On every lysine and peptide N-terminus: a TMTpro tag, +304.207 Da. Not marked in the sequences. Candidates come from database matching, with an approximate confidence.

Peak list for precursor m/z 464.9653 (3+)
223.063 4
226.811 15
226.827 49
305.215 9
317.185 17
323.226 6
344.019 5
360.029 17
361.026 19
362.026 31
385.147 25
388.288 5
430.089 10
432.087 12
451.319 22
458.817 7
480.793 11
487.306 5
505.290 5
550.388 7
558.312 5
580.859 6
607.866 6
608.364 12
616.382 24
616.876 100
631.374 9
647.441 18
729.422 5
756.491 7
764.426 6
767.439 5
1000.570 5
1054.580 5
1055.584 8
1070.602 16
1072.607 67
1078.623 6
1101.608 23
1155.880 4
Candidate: GDRIPVK (confidence 90%)
Molecular formula: C50[13C]14H111N13[15N]4O16 | Calculated monoisotopic mass: 1391.8746 Da | Share of listed intensity explained: 14% | Cleavages seen: 5 of 6 | Source protein: Bdellovibrio beta-sandwich domain-containing protein (Bd1369, Q6MN91) | Organism: Bdellovibrio bacteriovorus | Observed mass: 1391.874 Da | Order taken from the database: G1-D2
Ions assigned: 305.215 is whole tag; 317.185 is b3^2; 451.319 is y1; 458.817 is y5^2; 550.388 is y2; 647.441 is y3; 729.422 is b4-NH3

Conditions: Species of origin: Bdellovibrio bacteriovorus HD100. Recorded for this sample: strain: HD100 and K-12 MG1655; material: cell pellet; genotype: wild type; medium: Ca/HEPES buffer. Protease used: trypsin. Instrument of acquisition: Orbitrap Fusion Lumos.